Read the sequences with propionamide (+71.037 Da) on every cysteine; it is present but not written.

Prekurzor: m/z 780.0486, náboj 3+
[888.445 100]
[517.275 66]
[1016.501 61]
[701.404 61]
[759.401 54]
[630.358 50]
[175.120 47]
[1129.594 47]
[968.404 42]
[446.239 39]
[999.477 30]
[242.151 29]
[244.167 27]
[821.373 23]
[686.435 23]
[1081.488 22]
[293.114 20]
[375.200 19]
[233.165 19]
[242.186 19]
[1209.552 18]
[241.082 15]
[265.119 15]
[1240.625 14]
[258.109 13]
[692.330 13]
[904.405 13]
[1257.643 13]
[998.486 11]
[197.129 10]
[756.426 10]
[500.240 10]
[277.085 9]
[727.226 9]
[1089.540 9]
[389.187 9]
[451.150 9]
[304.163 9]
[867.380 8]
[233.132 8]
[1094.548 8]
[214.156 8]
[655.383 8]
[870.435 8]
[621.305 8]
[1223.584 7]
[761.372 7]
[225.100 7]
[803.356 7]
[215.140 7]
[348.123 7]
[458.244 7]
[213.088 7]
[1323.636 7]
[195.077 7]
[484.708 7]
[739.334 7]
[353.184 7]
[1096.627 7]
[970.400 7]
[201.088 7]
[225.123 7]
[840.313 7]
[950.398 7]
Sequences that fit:
  LKSM[Dioxidation]EAEM[Oxidation]IQLQEELAAAER (0.85)
Modified residues: dioxidation on M4 and oxidation on M8 | Bonds covered: 15 of 19 | Organism: Homo sapiens
Peak identities: y1 at 175.120; y2 at 304.163; y3 at 375.200; y4 at 446.239; y5 at 517.275; y6 at 630.358; y7 at 759.401; y8 at 888.445; y9 at 1016.501; y10 at 1129.594; y11 at 1257.643; b2 at 242.186; b6 at 692.330; b7 at 821.373; b8 at 968.404; b8^2 at 484.708; b9 at 1081.488; b10 at 1209.552; y8-H2O at 870.435; y9-H2O at 998.486; y9-NH3 at 999.477; y11-NH3 at 1240.625; b7-H2O at 803.356; b8-CH4SO at 904.405; b8-H2O at 950.398; int. EA at 201.088; int. IQ-CO at 214.156; int. IQ at 242.151; int. QE at 258.109; int. EM[Oxidation] at 277.085; int. AEM[Oxidation] at 348.123; int. M[Oxidation]IQ at 389.187; int. SM[Dioxidation]EA at 451.150; int. LQEE at 500.240

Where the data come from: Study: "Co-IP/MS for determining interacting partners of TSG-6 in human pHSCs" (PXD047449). Origin (species): Homo sapiens. The sample: material: primary hepatic stellate cells; treatment: recombinant His-tagged TSG-6; time: 2 h; extract: anti-His tag co-immunoprecipitation. For digestion, trypsin was used. Run on Orbitrap Fusion, fragmented with HCD.